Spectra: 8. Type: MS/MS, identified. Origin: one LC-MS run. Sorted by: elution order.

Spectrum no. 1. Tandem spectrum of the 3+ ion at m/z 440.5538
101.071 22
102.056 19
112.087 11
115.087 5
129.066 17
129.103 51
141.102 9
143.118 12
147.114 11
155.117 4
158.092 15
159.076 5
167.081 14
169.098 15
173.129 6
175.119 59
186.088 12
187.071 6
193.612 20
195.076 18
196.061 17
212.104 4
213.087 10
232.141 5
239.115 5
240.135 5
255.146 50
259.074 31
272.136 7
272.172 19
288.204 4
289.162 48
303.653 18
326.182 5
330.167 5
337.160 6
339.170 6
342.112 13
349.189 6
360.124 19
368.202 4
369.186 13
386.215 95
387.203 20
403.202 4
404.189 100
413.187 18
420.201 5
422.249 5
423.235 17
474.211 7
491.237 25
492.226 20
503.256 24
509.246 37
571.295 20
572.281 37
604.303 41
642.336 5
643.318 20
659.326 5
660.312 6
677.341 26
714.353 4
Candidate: QAHTAPAAGQ(deam)PNR
Est. probability: 0.98
Other possibilities: -
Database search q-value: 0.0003
Peaks accounted for: 101.07 a1, 112.09 R-NH3 immonium, 129.07 int AG, 141.10 int AP-CO, 158.09 y1-NH3, 159.08 int GQ(deam)-CO, 169.10 int AP, 175.12 y1, 187.07 int GQ(deam), 193.61 y3(2+), 212.10 int PN, 239.12 int HT, 240.14 int APA, 272.14 y2-NH3, 289.16 y2, 303.65 b6(2+), 330.17 b7-H2O(2+), 337.16 b3, 339.17 b7(2+), 368.20 y3-H2O, 369.19 y3-NH3, 386.22 y3, 403.20 b9(2+), 420.20 b4-H2O, 491.24 b5-H2O, 492.23 b5-NH3, 509.25 b5, 572.28 y5, 643.32 y6, 659.33 b7-H2O, 660.31 b7-NH3, 677.34 b7, 714.35 y7

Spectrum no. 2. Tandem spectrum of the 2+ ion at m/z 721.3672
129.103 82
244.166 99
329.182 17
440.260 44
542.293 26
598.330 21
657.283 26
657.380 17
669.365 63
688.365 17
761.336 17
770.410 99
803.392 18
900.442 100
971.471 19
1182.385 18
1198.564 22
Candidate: KAEAAAPN(deam)SGASAAPK
Est. probability: 0.90
Other possibilities: -
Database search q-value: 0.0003
Peaks accounted for: 129.10 y1-H2O, 244.17 y2, 329.18 b3, 542.29 b6, 688.37 y8, 803.39 y9, 900.44 y10, 971.47 y11, 1198.56 b14

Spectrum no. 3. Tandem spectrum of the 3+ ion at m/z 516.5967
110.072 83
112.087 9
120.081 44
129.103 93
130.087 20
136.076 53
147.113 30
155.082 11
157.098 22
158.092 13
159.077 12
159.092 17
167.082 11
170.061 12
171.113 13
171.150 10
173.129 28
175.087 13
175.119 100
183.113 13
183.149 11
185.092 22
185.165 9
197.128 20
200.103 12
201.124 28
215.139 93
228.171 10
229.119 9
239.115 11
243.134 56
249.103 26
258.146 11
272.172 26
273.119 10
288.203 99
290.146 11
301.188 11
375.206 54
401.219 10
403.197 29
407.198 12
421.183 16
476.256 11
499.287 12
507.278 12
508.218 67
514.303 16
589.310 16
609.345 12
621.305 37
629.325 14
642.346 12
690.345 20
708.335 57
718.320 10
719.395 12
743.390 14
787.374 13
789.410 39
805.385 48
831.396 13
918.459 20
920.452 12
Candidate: VKGN(deam)LETPSLSMDR
Est. probability: 0.95
Other possibilities: -
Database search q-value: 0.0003
Peaks accounted for: 112.09 R-NH3 immonium, 158.09 y1-NH3, 175.12 y1, 228.17 b2, 273.12 y2-NH3, 290.15 y2, 403.20 y7(2+), 421.18 y3, 508.22 y4, 621.31 y5, 642.35 b6, 708.34 y6, 743.39 b7, 787.37 y7-H2O, 805.39 y7

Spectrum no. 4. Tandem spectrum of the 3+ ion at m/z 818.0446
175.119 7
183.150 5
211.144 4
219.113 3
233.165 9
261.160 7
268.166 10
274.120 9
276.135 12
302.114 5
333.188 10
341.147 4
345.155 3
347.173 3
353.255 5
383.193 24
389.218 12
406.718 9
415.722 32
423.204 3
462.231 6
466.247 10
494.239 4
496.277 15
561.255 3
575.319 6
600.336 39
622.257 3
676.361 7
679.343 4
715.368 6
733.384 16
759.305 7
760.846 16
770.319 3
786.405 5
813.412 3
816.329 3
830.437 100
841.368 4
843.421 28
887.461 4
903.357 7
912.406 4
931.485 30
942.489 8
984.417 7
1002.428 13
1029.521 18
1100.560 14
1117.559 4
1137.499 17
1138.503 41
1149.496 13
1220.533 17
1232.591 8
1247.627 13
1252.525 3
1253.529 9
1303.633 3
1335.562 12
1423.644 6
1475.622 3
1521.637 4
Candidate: SGSNEFHGSVFAN(deam)WTPGTLEGTR
Est. probability: 0.99
Other possibilities: -
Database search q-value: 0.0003
Peaks accounted for: 175.12 y1, 219.11 int FA, 274.12 int N(deam)W-CO, 302.11 int N(deam)W, 333.19 y3, 406.72 y8-H2O(2+), 415.72 y8(2+), 462.23 y4, 466.25 y9(2+), 575.32 y5, 676.36 y6, 715.37 y7-H2O, 733.38 y7, 759.31 b7, 813.41 y8-NH3, 816.33 b8, 830.44 y8, 903.36 b9, 931.49 y9, 984.42 b10-H2O, 1002.43 b10, 1117.56 y10, 1149.50 b11, 1220.53 b12, 1232.59 y11, 1303.63 y12, 1335.56 b13, 1521.64 b14

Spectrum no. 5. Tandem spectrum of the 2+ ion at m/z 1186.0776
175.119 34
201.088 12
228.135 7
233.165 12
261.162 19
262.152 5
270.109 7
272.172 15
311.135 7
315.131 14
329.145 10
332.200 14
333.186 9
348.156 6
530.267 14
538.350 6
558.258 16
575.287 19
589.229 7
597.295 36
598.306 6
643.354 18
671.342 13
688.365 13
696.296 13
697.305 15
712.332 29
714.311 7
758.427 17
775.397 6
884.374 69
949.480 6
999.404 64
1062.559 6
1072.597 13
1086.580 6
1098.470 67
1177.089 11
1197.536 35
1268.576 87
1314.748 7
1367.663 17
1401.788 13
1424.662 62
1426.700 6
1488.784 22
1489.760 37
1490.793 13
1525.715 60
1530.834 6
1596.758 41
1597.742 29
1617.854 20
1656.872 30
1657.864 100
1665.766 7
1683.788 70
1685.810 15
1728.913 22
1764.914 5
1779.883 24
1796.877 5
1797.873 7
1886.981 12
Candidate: LFAENLSATGVAVVN(deam)GDDTYASR
Est. probability: 0.99
Other possibilities: -
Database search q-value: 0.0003
Peaks accounted for: 175.12 y1, 201.09 int AE, 228.14 int NL, 233.17 a2, 261.16 b2, 262.15 y2, 315.13 int AEN, 332.20 b3, 333.19 y3, 348.16 int FAE, 558.26 b5-NH3, 575.29 b5, 597.30 y5, 671.34 b6-NH3, 688.37 b6, 712.33 y6, 775.40 b7, 884.37 y8, 999.40 y9, 1098.47 y10, 1177.09 p-H2O(2+), 1197.54 y11, 1268.58 y12, 1367.66 y13, 1424.66 y14, 1525.72 y15, 1596.76 y16, 1665.77 y17-H2O, 1683.79 y17, 1796.88 y18, 1797.87 y18 isotope

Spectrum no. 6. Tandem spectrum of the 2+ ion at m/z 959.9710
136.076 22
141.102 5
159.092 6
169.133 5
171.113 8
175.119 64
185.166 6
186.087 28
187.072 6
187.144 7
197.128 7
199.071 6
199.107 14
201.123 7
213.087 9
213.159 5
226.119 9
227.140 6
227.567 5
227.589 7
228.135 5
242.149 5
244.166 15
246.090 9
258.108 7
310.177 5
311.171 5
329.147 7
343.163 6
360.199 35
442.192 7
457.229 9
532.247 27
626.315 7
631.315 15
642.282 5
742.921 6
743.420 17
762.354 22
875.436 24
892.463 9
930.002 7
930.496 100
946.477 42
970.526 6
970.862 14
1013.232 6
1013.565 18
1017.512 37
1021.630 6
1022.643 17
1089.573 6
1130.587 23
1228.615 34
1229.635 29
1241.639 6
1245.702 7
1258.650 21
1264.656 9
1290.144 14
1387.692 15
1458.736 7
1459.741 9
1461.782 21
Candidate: AADTTAEQLAALMVGDGQR at M+1
Est. probability: 0.99
Other possibilities: -
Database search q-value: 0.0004
Peaks accounted for: 175.12 y1, 258.11 b3, 329.15 int AEQ, 360.20 y3, 442.19 b5-H2O, 532.25 y5, 631.32 y6, 762.35 y7, 875.44 y8, 946.48 y9, 1017.51 y10, 1130.59 y11, 1241.64 y12-NH3, 1258.65 y12, 1387.69 y13, 1458.74 y14, 1459.74 y14 isotope

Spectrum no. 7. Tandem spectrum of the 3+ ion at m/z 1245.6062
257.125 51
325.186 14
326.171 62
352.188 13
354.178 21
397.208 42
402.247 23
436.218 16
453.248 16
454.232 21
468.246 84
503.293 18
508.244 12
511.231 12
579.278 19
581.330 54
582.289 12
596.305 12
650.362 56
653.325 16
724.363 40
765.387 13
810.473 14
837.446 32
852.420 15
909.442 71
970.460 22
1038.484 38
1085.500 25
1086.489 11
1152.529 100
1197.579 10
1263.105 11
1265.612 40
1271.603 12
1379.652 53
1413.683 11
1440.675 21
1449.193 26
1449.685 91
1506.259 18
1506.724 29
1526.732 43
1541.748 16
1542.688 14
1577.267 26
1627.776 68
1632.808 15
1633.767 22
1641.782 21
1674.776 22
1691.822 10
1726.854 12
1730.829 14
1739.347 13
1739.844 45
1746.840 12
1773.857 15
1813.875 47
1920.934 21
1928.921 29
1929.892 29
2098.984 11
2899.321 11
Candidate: GAQPVEAAIPFEHTTSGLN(deam)SVTFNINEGSDFTGAVR
Est. probability: 0.95
Other possibilities: -
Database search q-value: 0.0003
Peaks accounted for: 257.13 b3, 325.19 int QPV, 326.17 int PVE, 354.18 b4, 397.21 int PVEA, 402.25 y4, 436.22 b5-NH3, 453.25 b5, 454.23 int QPVE, 468.25 int PVEAA, 503.29 y5, 511.23 y10-NH3(2+), 581.33 int PVEAAI, 582.29 b6, 650.36 y6, 653.33 b7, 724.36 b8, 765.39 y7, 837.45 b9, 852.42 y8, 909.44 y9, 1038.48 y10, 1152.53 y11, 1263.11 y24(2+), 1265.61 y12, 1379.65 y13, 1413.68 b27(2+), 1440.68 y27-H2O(2+), 1449.69 y27(2+), 1526.73 y14, 1541.75 y29(2+), 1577.27 y30(2+), 1627.78 y15, 1641.78 y31(2+), 1726.85 y16, 1730.83 y33-H2O(2+), 1739.84 y33(2+), 1813.88 y17, 1928.92 y18, 2098.98 y20

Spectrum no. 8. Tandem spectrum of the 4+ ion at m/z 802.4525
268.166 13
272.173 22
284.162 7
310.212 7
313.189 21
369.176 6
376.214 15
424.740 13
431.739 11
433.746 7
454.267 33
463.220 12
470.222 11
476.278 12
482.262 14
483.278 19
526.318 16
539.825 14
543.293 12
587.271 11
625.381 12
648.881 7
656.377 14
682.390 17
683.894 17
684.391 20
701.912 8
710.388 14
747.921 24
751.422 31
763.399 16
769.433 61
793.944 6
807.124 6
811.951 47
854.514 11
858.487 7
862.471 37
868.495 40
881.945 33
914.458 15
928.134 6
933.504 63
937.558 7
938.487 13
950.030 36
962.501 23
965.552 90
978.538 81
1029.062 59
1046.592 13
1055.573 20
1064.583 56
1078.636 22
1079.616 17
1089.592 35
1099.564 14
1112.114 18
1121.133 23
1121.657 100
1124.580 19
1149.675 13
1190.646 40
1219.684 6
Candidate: RLQQVGSPVLATGYLQQALAAEGLPEALRR at M+1
Est. probability: 0.99
Other possibilities: -
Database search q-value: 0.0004
Peaks accounted for: 268.17 int GLP, 284.16 int SPV, 310.21 int PVL, 313.19 b5(2+), 376.21 b7-H2O(2+), 424.74 b8-H2O(2+), 433.75 b8(2+), 483.28 b9(2+), 526.32 b4, 539.83 b10(2+), 625.38 b5, 682.39 b6, 683.89 y13(2+), 684.39 y13(2+) isotope, 747.92 y14(2+), 751.42 b7-H2O, 769.43 b7, 811.95 y15(2+), 854.51 y7, 868.50 y16(2+), 937.56 a9, 950.03 y17(2+), 965.55 b9, 978.54 y18(2+), 1029.06 y19(2+), 1055.57 y20-H2O(2+), 1064.58 y20(2+), 1078.64 b10, 1112.11 y21-H2O(2+), 1121.13 y21(2+), 1149.68 b11

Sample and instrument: The sample was sourced from Myxococcus xanthus DK 1622. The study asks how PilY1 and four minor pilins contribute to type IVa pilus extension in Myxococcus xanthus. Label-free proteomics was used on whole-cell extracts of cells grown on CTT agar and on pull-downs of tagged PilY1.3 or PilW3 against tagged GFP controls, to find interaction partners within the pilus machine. Recorded for this sample: strain: DK1622 derivative. Protein digestion was performed with trypsin. Instrument = Q Exactive.